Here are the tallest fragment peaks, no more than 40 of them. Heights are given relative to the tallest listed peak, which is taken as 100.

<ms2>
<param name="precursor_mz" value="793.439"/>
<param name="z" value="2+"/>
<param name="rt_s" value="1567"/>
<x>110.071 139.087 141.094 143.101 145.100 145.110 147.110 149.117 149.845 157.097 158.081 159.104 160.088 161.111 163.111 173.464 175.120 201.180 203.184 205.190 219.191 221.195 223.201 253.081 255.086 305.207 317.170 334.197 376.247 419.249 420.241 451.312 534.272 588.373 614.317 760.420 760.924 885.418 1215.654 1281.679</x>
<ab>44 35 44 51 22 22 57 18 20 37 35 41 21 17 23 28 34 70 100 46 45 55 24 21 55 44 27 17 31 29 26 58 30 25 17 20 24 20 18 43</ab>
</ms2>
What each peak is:
  451.312 y1
  588.373 y2
  419.249 b1
  534.272 b2
  885.418 b5
  110.071 Imm-H
  305.207 cleaved tag
Interpretation: [+304.2054]-NDSYTLHK[+304.2054] (very likely)
PTMs: an iTRAQ 8-plex tag on the N-terminus and an iTRAQ 8-plex tag on K8
Molecular formula: C56[13C]14H112N18[15N]2O21
Theoretical neutral mass: 1584.8721 Da
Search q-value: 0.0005
Observed mass: 1584.863 Da

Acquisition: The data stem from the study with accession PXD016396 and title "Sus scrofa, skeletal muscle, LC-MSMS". The analysed material came from Sus scrofa domesticus. The sample: run type: fraction series; strain: Duroc x Landrace x Large White crossbred; material: longissimus dorsi skeletal muscle; multiplexed diets: control (1.31% lysine), lysine deficiency (0.83% lysine), lysine rescue, pooled reference; fraction: 10. The digest was prepared with trypsin. Peptides were fragmented with HCD and the spectra were recorded on Orbitrap Fusion.